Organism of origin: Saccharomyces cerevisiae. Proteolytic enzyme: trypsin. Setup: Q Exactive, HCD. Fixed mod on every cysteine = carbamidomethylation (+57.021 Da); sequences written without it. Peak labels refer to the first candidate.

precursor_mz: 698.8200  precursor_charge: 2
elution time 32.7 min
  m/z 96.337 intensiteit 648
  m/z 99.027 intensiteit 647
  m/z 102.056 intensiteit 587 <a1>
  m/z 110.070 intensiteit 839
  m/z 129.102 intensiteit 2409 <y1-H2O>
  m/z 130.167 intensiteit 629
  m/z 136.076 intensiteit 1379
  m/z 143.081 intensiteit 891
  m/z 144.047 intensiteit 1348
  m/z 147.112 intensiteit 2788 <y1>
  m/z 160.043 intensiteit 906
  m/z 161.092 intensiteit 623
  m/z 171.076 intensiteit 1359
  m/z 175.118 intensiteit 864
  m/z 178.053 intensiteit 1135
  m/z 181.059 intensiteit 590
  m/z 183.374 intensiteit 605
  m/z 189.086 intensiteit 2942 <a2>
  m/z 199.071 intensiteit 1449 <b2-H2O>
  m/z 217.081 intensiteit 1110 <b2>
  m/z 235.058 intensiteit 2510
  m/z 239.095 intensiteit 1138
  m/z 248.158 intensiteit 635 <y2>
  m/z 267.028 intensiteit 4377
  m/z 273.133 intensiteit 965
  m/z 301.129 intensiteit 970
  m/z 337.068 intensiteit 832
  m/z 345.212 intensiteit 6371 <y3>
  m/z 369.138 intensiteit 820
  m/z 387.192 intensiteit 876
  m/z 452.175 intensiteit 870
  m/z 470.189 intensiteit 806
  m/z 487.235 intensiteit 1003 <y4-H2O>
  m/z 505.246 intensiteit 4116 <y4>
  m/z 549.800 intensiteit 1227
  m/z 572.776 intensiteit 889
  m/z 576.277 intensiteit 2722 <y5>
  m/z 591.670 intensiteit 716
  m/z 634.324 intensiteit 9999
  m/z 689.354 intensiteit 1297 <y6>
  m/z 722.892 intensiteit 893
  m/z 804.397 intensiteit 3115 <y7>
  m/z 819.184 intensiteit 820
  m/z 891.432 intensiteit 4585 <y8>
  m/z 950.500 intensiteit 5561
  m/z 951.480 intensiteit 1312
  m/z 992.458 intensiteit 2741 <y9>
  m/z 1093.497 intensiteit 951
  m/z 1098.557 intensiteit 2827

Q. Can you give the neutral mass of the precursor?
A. (m/z − 1.00728) × 2 = 1395.625 Da.

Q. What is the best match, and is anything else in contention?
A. ESSTTSDLACPTK
Chance of being right: 90%